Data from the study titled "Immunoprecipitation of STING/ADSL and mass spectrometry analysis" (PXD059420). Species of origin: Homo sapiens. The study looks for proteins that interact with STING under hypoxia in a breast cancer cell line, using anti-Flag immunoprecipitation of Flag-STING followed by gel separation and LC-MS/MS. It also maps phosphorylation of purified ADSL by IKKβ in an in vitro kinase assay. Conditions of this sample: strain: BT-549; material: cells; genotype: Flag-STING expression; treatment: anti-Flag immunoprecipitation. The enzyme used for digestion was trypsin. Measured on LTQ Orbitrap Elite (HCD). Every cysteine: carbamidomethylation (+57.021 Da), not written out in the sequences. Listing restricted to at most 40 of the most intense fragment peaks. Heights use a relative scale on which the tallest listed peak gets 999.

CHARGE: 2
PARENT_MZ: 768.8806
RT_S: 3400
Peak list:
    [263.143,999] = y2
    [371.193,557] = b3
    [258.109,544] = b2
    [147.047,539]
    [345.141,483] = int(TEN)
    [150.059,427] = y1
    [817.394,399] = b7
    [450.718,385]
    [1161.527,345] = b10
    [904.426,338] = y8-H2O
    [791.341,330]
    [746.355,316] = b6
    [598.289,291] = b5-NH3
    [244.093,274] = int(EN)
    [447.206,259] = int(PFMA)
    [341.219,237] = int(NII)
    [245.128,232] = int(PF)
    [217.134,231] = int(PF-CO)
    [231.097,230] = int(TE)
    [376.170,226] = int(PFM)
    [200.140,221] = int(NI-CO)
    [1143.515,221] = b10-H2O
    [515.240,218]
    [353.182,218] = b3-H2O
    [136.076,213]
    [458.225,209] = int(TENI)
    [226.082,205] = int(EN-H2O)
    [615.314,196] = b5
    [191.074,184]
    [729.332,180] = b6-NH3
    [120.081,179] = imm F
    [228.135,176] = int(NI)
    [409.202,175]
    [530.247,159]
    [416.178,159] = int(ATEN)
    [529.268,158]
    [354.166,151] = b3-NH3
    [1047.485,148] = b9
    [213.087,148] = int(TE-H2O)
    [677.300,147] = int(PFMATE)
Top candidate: QELPFMATENIIM - almost certain, 99%
Elemental formula: C68H109N15O21S2
Mass error: +6.7 ppm
Bond coverage: 9 of 12
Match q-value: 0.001
Precursor neutral mass: 1535.747 Da
Cleavage: one end was not made by the enzyme
Stretches of unproven order: Q1-E2, P4-F5, T8-E9